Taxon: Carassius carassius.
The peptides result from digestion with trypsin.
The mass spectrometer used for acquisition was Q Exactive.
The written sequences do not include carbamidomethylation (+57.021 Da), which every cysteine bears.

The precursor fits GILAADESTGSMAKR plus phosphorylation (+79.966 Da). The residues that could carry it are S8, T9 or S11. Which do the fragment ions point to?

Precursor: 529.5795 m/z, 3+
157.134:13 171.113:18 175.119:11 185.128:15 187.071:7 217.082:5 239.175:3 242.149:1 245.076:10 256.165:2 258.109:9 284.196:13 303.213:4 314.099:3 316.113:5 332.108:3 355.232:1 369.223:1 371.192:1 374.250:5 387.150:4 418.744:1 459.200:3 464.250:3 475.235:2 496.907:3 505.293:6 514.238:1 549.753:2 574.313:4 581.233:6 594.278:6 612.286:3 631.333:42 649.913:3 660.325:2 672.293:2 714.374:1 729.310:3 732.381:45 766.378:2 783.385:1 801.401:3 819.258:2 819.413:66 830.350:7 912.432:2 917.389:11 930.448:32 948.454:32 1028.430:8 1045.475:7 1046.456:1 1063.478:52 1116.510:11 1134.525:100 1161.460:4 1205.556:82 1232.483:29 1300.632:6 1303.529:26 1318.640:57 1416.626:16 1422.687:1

The location is S11: GILAADESTGS[Phospho]MAKR. The observation of y5 at 672.293 and y6 at 729.310 is consistent with S11 and inconsistent with T9. Modification at S11 explains y5 at 672.293, y6 at 729.310 and y7 at 830.350; modification at S8 does not.

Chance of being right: 99%
Annotated peaks: 175.119 [y1]; 303.213 [y2]; 374.250 [y3]; 505.293 [y4]; 672.293 [y5]; 729.310 [y6]; 830.350 [y7]; 917.389 [y8]; 459.200 [y8++]; 1161.460 [y10]; 581.233 [y10++]; 1232.483 [y11]; 1303.529 [y12]; 1416.626 [y13]; 171.113 [b2]; 284.196 [b3]; 355.232 [b4]; 574.313 [y5-H3PO4]; 631.333 [y6-H3PO4]; 732.381 [y7-H3PO4]; 819.413 [y8-H3PO4]; 948.454 [y9-H3PO4]; 1028.430 [y9-H2O]; 1063.478 [y10-H3PO4]; 1134.525 [y11-H3PO4]; 1205.556 [y12-H3PO4]; 1318.640 [y13-H3PO4]; 157.134 [int. LA-CO]; 185.128 [int. LA]; 187.071 [int. AD]; 217.082 [int. ES]; 245.076 [int. DE]; 256.165 [int. LAA]; 258.109 [int. AAD]; 314.099 [int. DES-H2O]; 316.113 [int. ADE]; 332.108 [int. DES]; 371.192 [int. LAAD]; 387.150 [int. AADE]